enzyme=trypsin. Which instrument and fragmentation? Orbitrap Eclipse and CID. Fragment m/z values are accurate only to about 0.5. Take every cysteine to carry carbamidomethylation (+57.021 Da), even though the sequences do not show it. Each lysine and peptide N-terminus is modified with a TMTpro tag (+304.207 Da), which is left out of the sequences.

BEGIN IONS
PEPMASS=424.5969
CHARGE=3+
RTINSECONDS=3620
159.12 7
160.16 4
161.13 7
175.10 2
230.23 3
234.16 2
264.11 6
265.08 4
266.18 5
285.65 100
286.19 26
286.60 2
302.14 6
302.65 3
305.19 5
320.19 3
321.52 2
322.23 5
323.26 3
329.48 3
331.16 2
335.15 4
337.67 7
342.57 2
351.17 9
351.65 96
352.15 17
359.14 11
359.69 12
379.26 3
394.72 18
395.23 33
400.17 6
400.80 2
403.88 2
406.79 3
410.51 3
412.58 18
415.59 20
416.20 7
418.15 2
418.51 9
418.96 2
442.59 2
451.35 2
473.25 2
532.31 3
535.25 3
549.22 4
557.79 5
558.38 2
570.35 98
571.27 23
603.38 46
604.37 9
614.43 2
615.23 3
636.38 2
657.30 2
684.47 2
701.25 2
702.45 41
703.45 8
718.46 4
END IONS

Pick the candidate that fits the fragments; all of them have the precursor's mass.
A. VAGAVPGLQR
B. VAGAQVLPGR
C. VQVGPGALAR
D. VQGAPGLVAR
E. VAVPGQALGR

The peptide is VAGAVPGLQR (A). Ion matches (b and y): 10 for A, 7 for B, 5 for C, 4 for D and 3 for E.

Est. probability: 99%
Annotated peaks: 175.10 y1+, 285.65 y5++, 351.65 b5++, 416.20 y3+, 473.25 y4+, 532.31 b3+, 570.35 y5+, 571.27 y5+ isotope, 603.38 b4+, 604.37 b4+ isotope, 702.45 b5+, 703.45 b5+ isotope